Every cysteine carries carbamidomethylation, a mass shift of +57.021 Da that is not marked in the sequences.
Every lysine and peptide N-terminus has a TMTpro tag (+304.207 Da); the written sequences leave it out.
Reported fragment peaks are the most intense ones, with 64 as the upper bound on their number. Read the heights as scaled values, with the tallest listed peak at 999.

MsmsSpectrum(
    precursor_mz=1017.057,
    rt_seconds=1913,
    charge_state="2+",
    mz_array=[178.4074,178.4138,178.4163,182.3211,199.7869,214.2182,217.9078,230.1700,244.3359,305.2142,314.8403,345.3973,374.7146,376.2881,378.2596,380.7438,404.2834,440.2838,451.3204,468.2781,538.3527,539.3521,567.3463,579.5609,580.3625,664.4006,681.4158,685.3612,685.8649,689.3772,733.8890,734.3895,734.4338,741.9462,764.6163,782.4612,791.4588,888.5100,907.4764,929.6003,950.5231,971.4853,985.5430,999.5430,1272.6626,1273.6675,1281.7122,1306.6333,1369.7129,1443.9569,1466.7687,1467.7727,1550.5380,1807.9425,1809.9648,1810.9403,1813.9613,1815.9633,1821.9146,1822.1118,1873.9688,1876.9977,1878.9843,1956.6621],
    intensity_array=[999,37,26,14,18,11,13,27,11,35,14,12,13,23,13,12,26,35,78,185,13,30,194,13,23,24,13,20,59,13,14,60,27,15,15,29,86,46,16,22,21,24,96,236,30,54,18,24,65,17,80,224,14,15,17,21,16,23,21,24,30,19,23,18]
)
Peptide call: YVPPPETYTTEK
Reliability: 99%
Elemental formula: C82[13C]14H147N15[15N]4O28; Intensity explained: 25%; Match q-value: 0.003; Organism: Homo sapiens; Neutral mass: 2032.099 Da
Assigned peaks: 451.3204 y1, 580.3625 y2, 681.4158 y3, 782.4612 y4, 1272.6626 y8, 1369.7129 y9, 685.3612 y9^2, 1466.7687 y10, 733.8890 y10^2, 468.2781 b1, 567.3463 b2, 664.4006 b3, 440.2838 a1, 539.3521 a2, 305.2142 whole tag

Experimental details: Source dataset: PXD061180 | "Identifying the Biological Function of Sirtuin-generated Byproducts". In terms of species, the sample is from Homo sapiens. Sample conditions: strain: HCT116; material: cell lysate; extract: soluble fraction after 48-58 °C heat gradient; multiplexed treatments: water control, O-acetyl-ADP-ribose, ADP-ribose, nicotinamide, NAD, AMP (1 mM each). Enzyme: trypsin. The instrument in this experiment was Orbitrap Fusion Lumos; ions were fragmented by HCD.